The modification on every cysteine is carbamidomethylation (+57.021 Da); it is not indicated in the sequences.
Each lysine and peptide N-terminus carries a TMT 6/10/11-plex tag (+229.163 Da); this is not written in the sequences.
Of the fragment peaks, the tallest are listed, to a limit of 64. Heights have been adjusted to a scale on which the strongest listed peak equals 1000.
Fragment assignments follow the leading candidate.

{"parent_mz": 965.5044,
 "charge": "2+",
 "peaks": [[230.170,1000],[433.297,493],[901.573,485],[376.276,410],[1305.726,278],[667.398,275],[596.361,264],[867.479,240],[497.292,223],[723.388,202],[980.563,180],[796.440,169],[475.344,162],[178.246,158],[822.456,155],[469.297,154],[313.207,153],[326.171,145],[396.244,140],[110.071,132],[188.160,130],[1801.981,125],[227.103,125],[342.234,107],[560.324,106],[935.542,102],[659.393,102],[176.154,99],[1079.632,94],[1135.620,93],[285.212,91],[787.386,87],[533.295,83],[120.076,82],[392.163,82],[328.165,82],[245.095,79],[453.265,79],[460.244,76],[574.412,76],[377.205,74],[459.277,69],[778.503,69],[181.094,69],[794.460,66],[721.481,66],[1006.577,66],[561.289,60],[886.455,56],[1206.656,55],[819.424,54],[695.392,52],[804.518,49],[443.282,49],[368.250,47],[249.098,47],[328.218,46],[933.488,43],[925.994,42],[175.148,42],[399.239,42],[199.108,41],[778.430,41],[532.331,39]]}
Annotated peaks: 376.276 -> y1 +K, 433.297 -> y2 +G, 596.361 -> y3 +Y, 667.398 -> y4 +A, 796.440 -> y5 +E, 867.479 -> y6 +A, 980.563 -> y7 +L, 1079.632 -> y8 +V, 1305.726 -> y10 +PE, 377.205 -> b1 +M(+15.99), 778.430 -> y5-H2O, 460.244 -> b2-CH4SO, 561.289 -> b3-CH4SO, 787.386 -> b5-CH4SO, 886.455 -> b6-CH4SO, 326.171 -> internal PEV, 230.170 -> whole tag
Leading candidate: M(+15.99)M(+15.99)TPEVLAEAYGK [99%]
Theoretical neutral mass: 1928.9993 Da; Precursor error: -2.6 ppm; Share of listed intensity explained: 46%; Backbone bonds with an ion: 10 of 12; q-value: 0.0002; Protein match: 5'-nucleotidase domain-containing protein 1 (NT5DC1, Q5TFE4); Protein positions: 93-105; Taxon: Homo sapiens; Precursor neutral mass: 1928.994 Da

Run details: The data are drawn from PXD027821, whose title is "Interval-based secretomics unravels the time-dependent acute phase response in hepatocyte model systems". The sample material stems from Homo sapiens. Conditions of this sample: material: secretome (cell culture supernatant). Proteins were subjected to digestion with trypsin. Recorded on Q Exactive.